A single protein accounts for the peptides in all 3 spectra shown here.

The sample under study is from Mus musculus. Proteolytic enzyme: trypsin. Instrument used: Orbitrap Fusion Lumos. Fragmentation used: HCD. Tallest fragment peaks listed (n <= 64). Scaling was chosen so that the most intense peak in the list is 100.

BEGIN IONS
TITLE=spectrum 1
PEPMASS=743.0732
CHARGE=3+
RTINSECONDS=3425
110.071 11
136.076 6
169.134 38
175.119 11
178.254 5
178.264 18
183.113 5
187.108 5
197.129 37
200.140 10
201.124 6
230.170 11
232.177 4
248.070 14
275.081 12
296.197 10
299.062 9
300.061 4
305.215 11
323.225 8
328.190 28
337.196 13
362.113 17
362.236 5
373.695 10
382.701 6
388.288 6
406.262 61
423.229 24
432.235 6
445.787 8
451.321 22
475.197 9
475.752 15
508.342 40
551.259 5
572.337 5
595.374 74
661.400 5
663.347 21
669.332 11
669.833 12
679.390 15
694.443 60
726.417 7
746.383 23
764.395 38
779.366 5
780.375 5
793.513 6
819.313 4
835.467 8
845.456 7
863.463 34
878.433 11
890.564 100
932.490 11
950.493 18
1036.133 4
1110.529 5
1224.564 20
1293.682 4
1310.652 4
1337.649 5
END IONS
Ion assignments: internal PV-CO (169.134) | internal TV-H2O (183.113) | internal VS (187.108) | internal PV (197.129) | internal TV (201.124) | internal SC[Carbamidomethyl] (248.070) | internal C[Carbamidomethyl]N (275.081) | internal PVV (296.197) | cleaved tag (305.215) | internal SC[Carbamidomethyl]N (362.113) | b1+ (406.262) | y6++ (445.787) | y1+ (451.321) | internal SC[Carbamidomethyl]NI (475.197) | y2+ (508.342) | y3+ (595.374) | b3+ (663.347) | y4+ (694.443) | b4-H2O+ (746.383) | b4+ (764.395) | y5+ (793.513) | a5+ (835.467) | b5-H2O+ (845.456) | b5+ (863.463) | y6+ (890.564) | b6-H2O+ (932.490) | b6+ (950.493) | b7+ (1110.529) | b8+ (1224.564) | b9+ (1337.649)
Sequences that fit:
* [TMTpro]-TPC[Carbamidomethyl]TVSC[Carbamidomethyl]NIPVVSGK[TMTpro] (99%)

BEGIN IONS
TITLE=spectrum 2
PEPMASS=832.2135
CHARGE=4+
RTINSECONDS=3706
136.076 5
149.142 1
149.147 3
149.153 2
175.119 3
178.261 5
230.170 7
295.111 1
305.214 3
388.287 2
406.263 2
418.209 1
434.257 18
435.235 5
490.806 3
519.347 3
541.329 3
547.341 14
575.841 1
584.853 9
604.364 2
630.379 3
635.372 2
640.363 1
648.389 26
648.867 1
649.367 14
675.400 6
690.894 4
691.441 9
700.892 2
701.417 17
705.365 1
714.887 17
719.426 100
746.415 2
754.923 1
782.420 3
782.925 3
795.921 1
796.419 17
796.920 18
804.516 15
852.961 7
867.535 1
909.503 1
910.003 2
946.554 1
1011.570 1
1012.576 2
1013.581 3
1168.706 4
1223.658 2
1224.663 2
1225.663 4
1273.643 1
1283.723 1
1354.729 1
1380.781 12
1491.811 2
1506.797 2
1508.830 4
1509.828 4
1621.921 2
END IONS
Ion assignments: Imm-Y (136.076) | y1+ (175.119) | cleaved tag (305.214) | y3-NH3+ (418.209) | y3+ (435.235) | b4++ (490.806) | b5++ (541.329) | b6-H2O++ (575.841) | b7-H2O++ (640.363) | b7++ (649.367) | y9++ (690.894) | b8++ (714.887) | y10-NH3++ (746.415) | y10++ (754.923) | b9++ (796.419) | b9++ M+1 (796.920) | b10++ (852.961) | y4+ (867.535) | b11++ (909.503) | b11++ M+1 (910.003) | internal PDTSIK[TMTpro] (946.554) | y7+ (1168.706) | y8+ (1283.723) | y9+ (1380.781) | y10-NH3+ (1491.811) | y10+ (1508.830) | y10+ M+1 (1509.828) | y11+ (1621.921)
Sequences that fit:
* [TMTpro]-K[TMTpro]GGETSEMYLIQPDTSIK[TMTpro]PYR (99%)

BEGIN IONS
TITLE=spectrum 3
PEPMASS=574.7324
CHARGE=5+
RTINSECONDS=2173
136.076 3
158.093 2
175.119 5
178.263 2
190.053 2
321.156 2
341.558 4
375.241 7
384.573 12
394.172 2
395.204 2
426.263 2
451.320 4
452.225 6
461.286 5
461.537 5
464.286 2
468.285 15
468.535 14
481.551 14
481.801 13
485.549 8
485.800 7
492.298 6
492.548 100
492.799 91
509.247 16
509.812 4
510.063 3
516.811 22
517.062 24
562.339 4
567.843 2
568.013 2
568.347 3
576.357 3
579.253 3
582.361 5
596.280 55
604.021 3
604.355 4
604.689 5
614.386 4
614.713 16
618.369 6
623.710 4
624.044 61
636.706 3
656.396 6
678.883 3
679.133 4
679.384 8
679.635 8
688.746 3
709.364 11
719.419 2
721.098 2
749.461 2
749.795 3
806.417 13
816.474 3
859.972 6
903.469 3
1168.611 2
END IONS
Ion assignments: Imm-Y (136.076) | y1-NH3+ (158.093) | y1+ (175.119) | y2-NH3+ (321.156) | b3+++ (341.558) | b4+++ (384.573) | y3+ (395.204) | y4+ (452.225) | y5+ (509.247) | b4-NH3++ (567.843) | b9+++ (568.013) | b9+++ M+1 (568.347) | b4++ (576.357) | y6-NH3+ (579.253) | y6+ (596.280) | b11+++ (624.044) | b12+++ (656.396) | b13+++ (688.746) | y7+ (709.364) | b14+++ (721.098) | y8+ (806.417) | y17++ (859.972) | y9+ (903.469) | y12+ (1168.611)
Sequences that fit:
* [TMTpro]-RK[TMTpro]EEPPSLRPAPPPISGGGYR (99%)

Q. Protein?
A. Fibrinogen beta chain (Fgb, Q8K0E8).

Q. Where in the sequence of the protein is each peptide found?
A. RKEEPPSLRPAPPPISGGGYR (42-62), TPCTVSCNIPVVSGK (215-229), KGGETSEMYLIQPDTSIKPYR (237-257).

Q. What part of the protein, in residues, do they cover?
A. 57 of 481 residues (12%).